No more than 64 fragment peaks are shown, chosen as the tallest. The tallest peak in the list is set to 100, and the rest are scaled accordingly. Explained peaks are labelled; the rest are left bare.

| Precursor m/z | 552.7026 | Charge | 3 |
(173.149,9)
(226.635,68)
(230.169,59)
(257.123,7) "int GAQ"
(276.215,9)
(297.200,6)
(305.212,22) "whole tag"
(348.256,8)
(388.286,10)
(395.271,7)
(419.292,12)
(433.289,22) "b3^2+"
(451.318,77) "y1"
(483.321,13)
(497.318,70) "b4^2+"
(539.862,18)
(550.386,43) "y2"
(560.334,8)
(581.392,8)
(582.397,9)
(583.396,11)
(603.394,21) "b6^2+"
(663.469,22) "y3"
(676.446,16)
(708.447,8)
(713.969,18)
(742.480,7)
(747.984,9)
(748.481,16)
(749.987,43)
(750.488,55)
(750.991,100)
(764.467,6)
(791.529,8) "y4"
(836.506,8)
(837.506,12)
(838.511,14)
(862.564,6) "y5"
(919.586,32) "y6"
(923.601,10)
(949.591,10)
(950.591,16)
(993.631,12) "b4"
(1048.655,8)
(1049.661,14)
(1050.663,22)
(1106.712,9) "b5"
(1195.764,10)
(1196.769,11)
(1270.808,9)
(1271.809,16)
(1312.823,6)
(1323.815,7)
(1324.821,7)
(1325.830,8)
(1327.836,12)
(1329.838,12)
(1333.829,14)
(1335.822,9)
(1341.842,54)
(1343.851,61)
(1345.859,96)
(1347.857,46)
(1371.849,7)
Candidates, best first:
* (+304.21)-K(+304.21)GAQIVK(+304.21) (prob. 99%)
Formula: C57[13C]21H137N13[15N]6O18
Theoretical neutral mass: 1655.0916 Da
Mass error: -3.4 ppm
Share of listed intensity explained: 25%
Cleavages seen: 6 of 6
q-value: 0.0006
From protein: Ankyrin-1 (Ank1, Q02357)
Protein's organism: Mus musculus

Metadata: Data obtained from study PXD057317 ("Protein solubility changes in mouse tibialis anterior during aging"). Taxon: Mus musculus. The sample: material: tibialis anterior muscle; fraction: 30. Cleaved with trypsin. Mass spectrometer Orbitrap Exploris 480, fragmentation HCD.